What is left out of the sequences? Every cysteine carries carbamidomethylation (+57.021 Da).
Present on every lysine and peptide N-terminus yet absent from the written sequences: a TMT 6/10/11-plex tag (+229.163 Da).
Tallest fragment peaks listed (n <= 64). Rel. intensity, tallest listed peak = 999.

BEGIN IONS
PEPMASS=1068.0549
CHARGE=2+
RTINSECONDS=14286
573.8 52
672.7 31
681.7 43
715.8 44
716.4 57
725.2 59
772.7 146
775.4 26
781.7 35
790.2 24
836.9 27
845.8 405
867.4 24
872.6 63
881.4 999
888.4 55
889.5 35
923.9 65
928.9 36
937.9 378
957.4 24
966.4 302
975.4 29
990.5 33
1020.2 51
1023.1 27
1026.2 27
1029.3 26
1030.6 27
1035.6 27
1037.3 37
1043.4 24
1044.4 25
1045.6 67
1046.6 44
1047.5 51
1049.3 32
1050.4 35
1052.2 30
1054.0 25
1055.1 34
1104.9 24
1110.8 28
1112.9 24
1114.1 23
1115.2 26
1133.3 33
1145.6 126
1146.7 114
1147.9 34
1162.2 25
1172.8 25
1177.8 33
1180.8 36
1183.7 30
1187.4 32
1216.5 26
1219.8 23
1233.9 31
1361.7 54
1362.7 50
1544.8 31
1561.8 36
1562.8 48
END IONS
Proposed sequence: FFNHLSAVSESIQALGW (near certain, 99%)
Intensity explained: 64%
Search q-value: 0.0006
Observed mass: 2134.095 Da
Order not shown by the fragments: F1-H4, S9-E10, S11-I12
Matched peaks: b12-H2O 2+ or b12-NH3 2+ at 772.7 | b4 at 775.4 | b13 2+ at 845.8 | b14 2+ at 881.4 | b5 at 888.4 | b5 isotope at 889.5 | b15 2+ at 937.9 | b6-H2O at 957.4 | b16 2+ at 966.4 | b6 at 975.4 | y9 at 990.5 | b7 at 1046.6 | b8 at 1145.6 | b8 isotope at 1146.7 | b10 at 1361.7 | b10 isotope at 1362.7 | b12-NH3 at 1544.8 | b12 at 1561.8

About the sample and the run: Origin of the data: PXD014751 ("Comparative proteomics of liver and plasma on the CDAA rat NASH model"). organism=Rattus norvegicus. Sample details: strain: Han Wistar (RjHan:WI); time: 12 weeks on diet; diet: CDAA and CSAA animals mixed in one TMT plex. Digest: trypsin. Run on Orbitrap Fusion Lumos, fragmented with CID. Fragment tolerance: 0.5 m/z.